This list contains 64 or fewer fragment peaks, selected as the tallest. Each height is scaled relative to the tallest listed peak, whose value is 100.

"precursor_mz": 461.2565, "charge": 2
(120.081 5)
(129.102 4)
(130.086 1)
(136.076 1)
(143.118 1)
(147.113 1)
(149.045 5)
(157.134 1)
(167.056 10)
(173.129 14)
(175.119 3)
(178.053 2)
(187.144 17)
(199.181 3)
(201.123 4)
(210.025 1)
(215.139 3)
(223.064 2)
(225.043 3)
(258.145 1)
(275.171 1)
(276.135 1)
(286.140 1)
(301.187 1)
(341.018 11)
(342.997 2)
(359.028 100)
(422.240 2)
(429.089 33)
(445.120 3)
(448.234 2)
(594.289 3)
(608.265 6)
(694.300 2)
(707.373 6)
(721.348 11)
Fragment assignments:
147.113: y1 +K
275.171: y2 +Q
422.240: y3 +F
594.289: y5 +GD
707.373: y6 +I
215.139: b2 +TI
129.102: y1-H2O
130.086: y1-NH3
258.145: y2-NH3
187.144: a2
120.081: immonium F
Call: TIIGDFQK
ID confidence: fairly high, 90%
Monoisotopic mass: 920.4967 Da | Precursor error: +1.9 ppm | Intensity explained: 16% | Cleavages seen: 5 of 7 | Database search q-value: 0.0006 | Source protein: Synapse-associated protein 1 (SYAP1, Q96A49) | Location: 99-106 | Taxon: Homo sapiens | Measured neutral mass: 920.498 Da | Order taken from the database: T1-I2, G4-D5

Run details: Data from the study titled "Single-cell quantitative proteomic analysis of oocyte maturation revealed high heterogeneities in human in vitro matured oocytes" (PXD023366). Organism(s): Homo sapiens. Sample conditions: material: oocyte (single cell); time: germinal vesicle stage; treatment: none (immature). The protease here was trypsin. Acquired on Q Exactive HF with HCD.